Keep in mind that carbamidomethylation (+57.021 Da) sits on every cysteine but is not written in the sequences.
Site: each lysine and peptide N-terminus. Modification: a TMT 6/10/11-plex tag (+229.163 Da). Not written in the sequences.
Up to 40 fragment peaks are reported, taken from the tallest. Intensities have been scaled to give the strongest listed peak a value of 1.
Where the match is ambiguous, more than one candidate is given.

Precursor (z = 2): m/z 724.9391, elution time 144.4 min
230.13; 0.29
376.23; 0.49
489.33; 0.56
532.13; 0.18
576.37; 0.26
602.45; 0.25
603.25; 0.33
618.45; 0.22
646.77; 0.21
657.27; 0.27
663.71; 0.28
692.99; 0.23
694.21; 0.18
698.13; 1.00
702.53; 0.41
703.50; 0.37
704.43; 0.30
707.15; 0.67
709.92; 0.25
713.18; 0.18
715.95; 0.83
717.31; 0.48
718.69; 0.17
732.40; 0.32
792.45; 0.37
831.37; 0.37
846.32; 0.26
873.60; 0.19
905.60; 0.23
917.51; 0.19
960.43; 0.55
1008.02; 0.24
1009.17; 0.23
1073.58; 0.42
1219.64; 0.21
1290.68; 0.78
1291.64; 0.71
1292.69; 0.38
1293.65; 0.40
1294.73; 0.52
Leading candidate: TNVLSELSK (prob. 85%); else TNVLSESLK (prob. 10%)
The peaks leave doubt about the order of one residue pair.
Elemental formula: C58[13C]8H115N13[15N]2O20
Monoisotopic mass: 1447.8652 Da
Backbone bonds with an ion: 4 of 8
From protein: Centrosomal protein POC5 (Poc5, Q9DBS8)
Protein positions: 156-164
Species: Mus musculus
Neutral mass: 1447.864 Da
Order not fixed by the main ion series: T1-V3, S5-E6, L7-S8
Fragment assignments (first sequence): precursor-H2O++ = 715.95 | y1+ = 376.23 | b8+ = 1073.58 | y5+ = 792.45 | b4+ = 657.27 | y3+ = 576.37 | y6+ = 905.60 | b6+ = 873.60

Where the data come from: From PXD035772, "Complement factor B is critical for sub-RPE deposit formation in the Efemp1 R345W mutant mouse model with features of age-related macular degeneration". Taxonomy: Mus musculus. Digest: trypsin. Setup: Orbitrap Fusion Lumos, CID. MS2 resolution: low (0.5 m/z tolerance).